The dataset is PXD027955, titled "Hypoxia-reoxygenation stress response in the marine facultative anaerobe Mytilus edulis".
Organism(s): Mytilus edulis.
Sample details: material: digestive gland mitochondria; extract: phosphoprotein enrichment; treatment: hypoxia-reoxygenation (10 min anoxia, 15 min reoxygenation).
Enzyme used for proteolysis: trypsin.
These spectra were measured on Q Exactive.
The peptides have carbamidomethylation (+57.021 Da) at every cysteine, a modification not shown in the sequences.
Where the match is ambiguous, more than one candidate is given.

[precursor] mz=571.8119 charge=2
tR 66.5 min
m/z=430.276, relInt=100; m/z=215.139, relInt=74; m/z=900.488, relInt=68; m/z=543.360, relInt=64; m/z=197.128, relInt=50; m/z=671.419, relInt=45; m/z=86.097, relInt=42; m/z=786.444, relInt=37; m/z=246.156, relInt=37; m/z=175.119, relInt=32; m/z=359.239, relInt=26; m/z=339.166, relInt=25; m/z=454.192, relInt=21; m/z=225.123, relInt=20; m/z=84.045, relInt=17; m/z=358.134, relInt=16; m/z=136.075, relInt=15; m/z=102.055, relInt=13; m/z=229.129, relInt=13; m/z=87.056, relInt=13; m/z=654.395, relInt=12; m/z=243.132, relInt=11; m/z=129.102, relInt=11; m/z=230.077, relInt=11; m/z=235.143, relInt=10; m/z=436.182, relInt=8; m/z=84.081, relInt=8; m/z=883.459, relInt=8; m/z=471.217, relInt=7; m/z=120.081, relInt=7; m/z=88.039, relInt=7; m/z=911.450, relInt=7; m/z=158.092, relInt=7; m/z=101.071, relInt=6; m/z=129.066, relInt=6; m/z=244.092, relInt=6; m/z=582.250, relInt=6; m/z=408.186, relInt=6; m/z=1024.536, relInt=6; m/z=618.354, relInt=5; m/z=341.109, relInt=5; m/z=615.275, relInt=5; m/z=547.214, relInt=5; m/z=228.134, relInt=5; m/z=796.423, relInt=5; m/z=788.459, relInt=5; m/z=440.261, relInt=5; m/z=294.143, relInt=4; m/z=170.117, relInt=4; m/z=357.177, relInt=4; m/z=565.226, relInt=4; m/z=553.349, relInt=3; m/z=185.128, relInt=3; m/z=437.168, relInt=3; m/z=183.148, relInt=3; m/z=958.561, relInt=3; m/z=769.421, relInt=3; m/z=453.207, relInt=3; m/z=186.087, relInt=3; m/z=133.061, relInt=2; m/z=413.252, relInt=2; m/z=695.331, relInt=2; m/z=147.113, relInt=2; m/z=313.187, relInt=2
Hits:
- ELNDQIAIAR: 0.99
Modified residues: none | Calculated mass: 1141.6091 Da | Mass error: +0.1 ppm | Explained intensity: 79% | Bond coverage: 8 of 9 | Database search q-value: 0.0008 | Stretches of unproven order: E1-L2
Interpreted peaks:
  84.045 imm. E-H2O
  86.097 imm. L/I
  87.056 imm. N
  88.039 imm. D
  101.071 imm. Q
  102.055 a1
  158.092 y1-NH3
  175.119 y1
  185.128 int(IA)
  215.139 a2
  225.123 b2-H2O
  228.134 int(LN)
  229.129 y2-NH3
  230.077 int(ND)
  243.132 b2
  244.092 int(DQ)
  246.156 y2
  313.187 int(QIA)
  339.166 b3-H2O
  357.177 b3
  358.134 int(NDQ)
  359.239 y3
  413.252 y4-NH3
  430.276 y4
  454.192 b4-H2O
  471.217 int(LNDQ)
  543.360 y5
  582.250 b5-H2O
  654.395 y6-NH3
  671.419 y6
  695.331 b6-H2O
  769.421 y7-NH3
  786.444 y7
  883.459 y8-NH3
  900.488 y8